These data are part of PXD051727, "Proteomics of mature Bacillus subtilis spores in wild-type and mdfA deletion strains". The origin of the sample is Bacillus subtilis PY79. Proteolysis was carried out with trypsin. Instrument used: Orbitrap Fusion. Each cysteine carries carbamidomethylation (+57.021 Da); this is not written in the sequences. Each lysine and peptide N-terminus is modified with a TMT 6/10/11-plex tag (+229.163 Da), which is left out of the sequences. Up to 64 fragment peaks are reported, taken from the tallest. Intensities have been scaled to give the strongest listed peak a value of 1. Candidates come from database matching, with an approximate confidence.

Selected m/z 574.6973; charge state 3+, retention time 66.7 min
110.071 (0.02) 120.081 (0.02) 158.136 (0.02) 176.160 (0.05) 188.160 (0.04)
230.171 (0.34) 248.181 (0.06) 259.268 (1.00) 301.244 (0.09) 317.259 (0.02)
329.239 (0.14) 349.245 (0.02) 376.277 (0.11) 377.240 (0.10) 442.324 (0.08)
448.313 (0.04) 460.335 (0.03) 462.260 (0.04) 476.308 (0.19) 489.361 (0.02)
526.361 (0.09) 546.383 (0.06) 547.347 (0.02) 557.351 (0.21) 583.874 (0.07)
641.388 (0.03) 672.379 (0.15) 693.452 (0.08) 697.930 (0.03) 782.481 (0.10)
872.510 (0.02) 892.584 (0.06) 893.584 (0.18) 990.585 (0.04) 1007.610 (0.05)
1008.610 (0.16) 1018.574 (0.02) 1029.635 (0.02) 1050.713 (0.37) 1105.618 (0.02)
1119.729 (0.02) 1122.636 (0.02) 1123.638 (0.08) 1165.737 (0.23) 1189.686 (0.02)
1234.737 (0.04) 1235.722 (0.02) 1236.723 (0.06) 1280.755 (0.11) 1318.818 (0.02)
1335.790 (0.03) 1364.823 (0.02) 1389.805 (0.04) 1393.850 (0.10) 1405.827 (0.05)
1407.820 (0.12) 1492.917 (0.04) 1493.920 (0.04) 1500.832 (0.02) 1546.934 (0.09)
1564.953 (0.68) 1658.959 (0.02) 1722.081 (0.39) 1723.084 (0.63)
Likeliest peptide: VLN[Deamidated]DKFGIK
Match probability: 99%
PTMs: deamidation on N3; Share of listed intensity explained: 45%; Cleavages seen: 8 of 8; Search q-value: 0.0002; Protein match: Glyceraldehyde-3-phosphate dehydrogenase 1 (gapA, P09124); Observed mass: 1721.070 Da
Marked peaks:
* 376.277 = y1 +K
* 489.361 = y2 +I
* 546.383 = y3 +G
* 693.452 = y4 +F
* 1050.713 = y5 +K
* 1165.737 = y6 +D
* 1280.755 = y7 +N[Deamidated]
* 1393.850 = y8 +L
* 329.239 = b1 +V
* 442.324 = b2 +L
* 557.351 = b3 +N[Deamidated]
* 672.379 = b4 +D
* 1029.635 = b5 +K
* 301.244 = a1
* 1722.081 = prec
* 120.081 = imm(F)
* 230.171 = intact tag
* 1723.084 = prec M+1